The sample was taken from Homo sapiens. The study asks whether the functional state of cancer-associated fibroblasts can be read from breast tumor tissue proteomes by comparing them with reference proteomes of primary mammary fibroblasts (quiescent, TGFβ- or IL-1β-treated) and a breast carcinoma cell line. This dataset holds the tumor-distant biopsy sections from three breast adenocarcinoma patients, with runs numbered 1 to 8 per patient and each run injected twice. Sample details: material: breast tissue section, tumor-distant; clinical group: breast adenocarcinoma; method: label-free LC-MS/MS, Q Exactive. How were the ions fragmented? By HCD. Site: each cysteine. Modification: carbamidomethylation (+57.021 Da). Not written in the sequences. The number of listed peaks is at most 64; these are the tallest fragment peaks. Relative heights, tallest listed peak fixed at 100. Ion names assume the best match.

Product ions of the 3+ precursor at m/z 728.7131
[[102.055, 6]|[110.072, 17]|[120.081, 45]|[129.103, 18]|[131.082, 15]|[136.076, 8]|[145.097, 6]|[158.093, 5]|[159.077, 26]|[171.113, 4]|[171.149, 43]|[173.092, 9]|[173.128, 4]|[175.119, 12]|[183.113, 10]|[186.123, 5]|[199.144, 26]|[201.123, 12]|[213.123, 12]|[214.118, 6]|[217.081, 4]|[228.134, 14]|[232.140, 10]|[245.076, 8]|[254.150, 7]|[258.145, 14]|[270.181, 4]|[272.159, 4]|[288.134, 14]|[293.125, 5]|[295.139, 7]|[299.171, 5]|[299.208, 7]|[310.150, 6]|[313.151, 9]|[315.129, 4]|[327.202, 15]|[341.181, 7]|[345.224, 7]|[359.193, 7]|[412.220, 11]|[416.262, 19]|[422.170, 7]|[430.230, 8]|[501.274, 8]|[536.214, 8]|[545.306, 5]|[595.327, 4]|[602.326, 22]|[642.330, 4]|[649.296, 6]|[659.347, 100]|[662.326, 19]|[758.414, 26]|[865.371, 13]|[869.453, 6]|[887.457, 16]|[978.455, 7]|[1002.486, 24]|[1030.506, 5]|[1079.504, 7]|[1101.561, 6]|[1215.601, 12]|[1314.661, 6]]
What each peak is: y1+ +R (175.12), y2+ +G (232.14), y3+ +L (345.22), y4+ +A (416.26), y5+ +E (545.31), y6+ +G (602.33), y7+ +G (659.35), y8+ +V (758.41), y9+ +E (887.46), y10+ +D (1002.49), y11+ +V (1101.56), y12+ +N (1215.60), y13+ +V (1314.66), b2+ +[Carbamyl]-AV (214.12), y1-NH3+ (158.09), y9-H2O+ (869.45), a2+ (186.12), int. VTA-H2O (254.15), int. VTA (272.16), int. GGEA (315.13), E immonium (102.06)
Top candidate: [Carbamyl]-AVTALWGKVNVDEVGGEALGR
Certainty: 0.85
Other contenders: AVTALWGK[Carbamyl]VNVDEVGGEALGR 0.05
The fragments leave the site open.
Formula: C95H154N28O31
Calculated mass: 2183.1335 Da
Precursor error: -7.3 ppm
Matched intensity: 38%
Protein match: Hemoglobin subunit beta (HBB, P68871)
Position in protein: 11-31
Neutral mass: 2183.117 Da